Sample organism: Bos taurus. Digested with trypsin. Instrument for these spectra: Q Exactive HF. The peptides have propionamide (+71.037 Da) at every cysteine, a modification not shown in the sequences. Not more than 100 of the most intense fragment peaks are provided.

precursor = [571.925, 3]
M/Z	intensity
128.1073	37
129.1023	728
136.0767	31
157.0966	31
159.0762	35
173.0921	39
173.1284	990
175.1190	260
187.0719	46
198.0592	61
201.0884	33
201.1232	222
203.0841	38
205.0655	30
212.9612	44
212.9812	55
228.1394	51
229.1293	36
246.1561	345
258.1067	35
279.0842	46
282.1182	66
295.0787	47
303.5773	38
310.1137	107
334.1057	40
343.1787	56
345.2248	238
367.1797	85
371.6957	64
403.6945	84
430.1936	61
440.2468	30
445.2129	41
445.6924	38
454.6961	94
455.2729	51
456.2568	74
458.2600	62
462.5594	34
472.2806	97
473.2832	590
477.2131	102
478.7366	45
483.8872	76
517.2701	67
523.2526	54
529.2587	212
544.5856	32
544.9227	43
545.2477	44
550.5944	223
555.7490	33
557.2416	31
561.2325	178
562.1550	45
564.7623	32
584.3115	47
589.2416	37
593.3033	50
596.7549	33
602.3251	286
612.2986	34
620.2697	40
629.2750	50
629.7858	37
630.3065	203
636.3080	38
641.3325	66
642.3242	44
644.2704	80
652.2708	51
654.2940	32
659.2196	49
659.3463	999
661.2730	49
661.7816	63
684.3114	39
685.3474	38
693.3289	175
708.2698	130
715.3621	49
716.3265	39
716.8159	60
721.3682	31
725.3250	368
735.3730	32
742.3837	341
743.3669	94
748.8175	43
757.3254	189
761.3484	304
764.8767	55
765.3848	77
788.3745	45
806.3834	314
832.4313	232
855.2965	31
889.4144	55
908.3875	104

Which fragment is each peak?
internal EG-CO 159.0762, a2 173.1284, y1 175.1190, internal EG 187.0719, b2 201.1232, internal M[Oxidation]G 205.0655, y2-NH3 229.1293, y2 246.1561, internal EQ 258.1067, internal MM[Oxidation] 279.0842, internal M[Oxidation]M[Oxidation] 295.0787, internal M[Oxidation]GE 334.1057, y3 345.2248, y7-CH4SO++ 371.6957, y7++ 403.6945, internal KEGD 430.1936, b4-H2O 440.2468, y8-CH4SO++ 445.2129, b8-H2O++ 445.6924, b8++ 454.6961, y4-H2O 455.2729, y4-NH3 456.2568, b4 458.2600, y4 473.2832, y8++ 477.2131, precursor-CH4SO+++ 550.5944, y5-H2O 584.3115, y5 602.3251, b6-H2O 612.2986, b6 630.3065, y6-H2O 641.3325, y6-NH3 642.3242, y6 659.3463, y13-CH4SO++ 725.3250, y7-CH4SO 742.3837, y13-NH3++ 748.8175, y13++ 757.3254, b7 761.3484, y7-H2O 788.3745, y7 806.3834, y8-CH4SO 889.4144, b8 908.3875

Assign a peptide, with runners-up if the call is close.
SLKEGDMM[Oxidation]M[Oxidation]GEQVAR, 99%

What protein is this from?
Prostaglandin reductase 1 (PTGR1, Q3SZJ4), residues 56 to 70.

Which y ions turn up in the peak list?
y1, y2, y3, y4, y5, y6, y7, y8 and y13.

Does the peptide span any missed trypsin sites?
1, C-terminal to K3.

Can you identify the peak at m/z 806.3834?
For m/z 806.3834, the assignment is y7: the last 7 residues (MGEQVAR), charge 1+.